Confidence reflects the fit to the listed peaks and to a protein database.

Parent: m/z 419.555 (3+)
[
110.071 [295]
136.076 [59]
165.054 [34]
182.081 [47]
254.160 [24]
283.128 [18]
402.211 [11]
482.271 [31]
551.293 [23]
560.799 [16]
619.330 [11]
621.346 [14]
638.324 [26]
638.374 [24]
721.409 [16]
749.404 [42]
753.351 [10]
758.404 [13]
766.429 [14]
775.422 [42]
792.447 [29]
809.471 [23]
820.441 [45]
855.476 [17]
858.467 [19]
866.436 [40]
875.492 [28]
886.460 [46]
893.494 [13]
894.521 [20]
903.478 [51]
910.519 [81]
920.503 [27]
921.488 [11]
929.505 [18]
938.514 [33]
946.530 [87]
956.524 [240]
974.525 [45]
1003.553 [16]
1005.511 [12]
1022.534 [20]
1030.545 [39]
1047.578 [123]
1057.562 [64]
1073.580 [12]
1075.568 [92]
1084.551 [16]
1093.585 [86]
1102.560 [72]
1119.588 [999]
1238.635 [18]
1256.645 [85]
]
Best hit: HPRLDRQATY
Assignment confidence: 0.99
Modifications: none; Chemical formula: C54H85N19O16; Theoretical neutral mass: 1255.6422 Da; Bonds covered: 7 of 9; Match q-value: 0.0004; Protein match: Latent-transforming growth factor beta-binding protein 4 (LTBP4, Q8N2S1)
What each peak is: [(110.071, "immonium H"), (136.076, "immonium Y"), (182.081, "y1"), (254.160, "int(PR)"), (283.128, "y2"), (482.271, "int(PRLD)"), (551.293, "y9-H2O++"), (619.330, "b5"), (638.324, "y5"), (638.374, "int(PRLDR)"), (753.351, "y6"), (758.404, "b6-NH3"), (766.429, "int(PRLDRQ)"), (866.436, "y7"), (886.460, "b7-NH3"), (946.530, "a8"), (974.525, "b8"), (1005.511, "y8-NH3"), (1022.534, "y8"), (1047.578, "a9"), (1057.562, "b9-H2O"), (1075.568, "b9"), (1102.560, "y9-NH3"), (1119.588, "y9"), (1256.645, "prec")]

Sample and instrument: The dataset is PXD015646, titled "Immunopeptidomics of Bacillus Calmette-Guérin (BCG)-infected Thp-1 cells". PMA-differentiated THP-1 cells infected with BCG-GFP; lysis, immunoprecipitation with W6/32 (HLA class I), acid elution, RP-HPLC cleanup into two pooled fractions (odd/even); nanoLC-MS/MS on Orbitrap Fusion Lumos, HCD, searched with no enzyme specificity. Sample conditions: organism: Homo sapiens infected with Mycobacterium bovis BCG; strain: THP-1; material: macrophage-like cells (PMA-differentiated); treatment: infection with BCG-GFP; extract: HLA class I-bound peptides (W6/32 immunoprecipitation); fraction: pooled odd HPLC fractions. Protease: none. The spectra were recorded on Orbitrap Fusion Lumos.